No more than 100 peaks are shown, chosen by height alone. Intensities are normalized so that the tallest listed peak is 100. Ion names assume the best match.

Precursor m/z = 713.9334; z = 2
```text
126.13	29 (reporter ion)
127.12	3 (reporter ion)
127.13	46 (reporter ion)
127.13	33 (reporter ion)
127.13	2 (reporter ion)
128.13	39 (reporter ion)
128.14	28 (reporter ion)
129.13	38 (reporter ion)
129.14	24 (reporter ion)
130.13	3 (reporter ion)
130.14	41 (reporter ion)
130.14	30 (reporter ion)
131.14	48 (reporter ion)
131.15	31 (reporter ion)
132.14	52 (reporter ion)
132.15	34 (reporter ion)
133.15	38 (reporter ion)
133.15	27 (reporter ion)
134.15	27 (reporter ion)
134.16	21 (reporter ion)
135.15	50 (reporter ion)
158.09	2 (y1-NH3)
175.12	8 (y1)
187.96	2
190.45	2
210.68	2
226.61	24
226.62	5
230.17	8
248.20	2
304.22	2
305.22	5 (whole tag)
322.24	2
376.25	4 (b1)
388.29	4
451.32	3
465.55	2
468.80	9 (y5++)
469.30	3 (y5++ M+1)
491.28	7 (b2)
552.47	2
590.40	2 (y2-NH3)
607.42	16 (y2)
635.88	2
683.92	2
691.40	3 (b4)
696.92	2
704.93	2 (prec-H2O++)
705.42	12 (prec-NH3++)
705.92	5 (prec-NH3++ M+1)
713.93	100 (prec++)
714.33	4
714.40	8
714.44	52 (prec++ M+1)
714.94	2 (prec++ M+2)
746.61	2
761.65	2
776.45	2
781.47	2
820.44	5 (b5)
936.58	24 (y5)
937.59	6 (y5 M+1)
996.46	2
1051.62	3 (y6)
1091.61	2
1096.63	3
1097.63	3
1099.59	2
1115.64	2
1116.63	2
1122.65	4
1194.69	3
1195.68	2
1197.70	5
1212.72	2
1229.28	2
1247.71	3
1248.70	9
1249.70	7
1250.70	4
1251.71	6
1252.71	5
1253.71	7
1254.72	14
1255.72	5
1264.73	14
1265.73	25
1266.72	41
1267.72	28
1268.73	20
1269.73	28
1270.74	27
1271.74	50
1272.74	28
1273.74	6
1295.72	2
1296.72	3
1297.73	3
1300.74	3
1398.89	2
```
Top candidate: (+304.21)-ADSIEK(+304.21)R
Probability correct: 90%
Other candidates: none found
Mods: a TMTpro tag on the N-terminus and a TMTpro tag on K6
Molecular formula: C49[13C]14H109N13[15N]4O19
Theoretical neutral mass: 1425.8437 Da
Bond coverage: 5 of 6
Protein: Spectrin beta chain (Sptbn2, Q68FG2)
Taxon: Mus musculus

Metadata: Species: Mus musculus. Recorded for this sample: run type: fraction series; material: neocortex; fraction: basic pH fraction 64. Proteins were proteolysed with trypsin. Spectra from Orbitrap Exploris 480, fragmentation method HCD.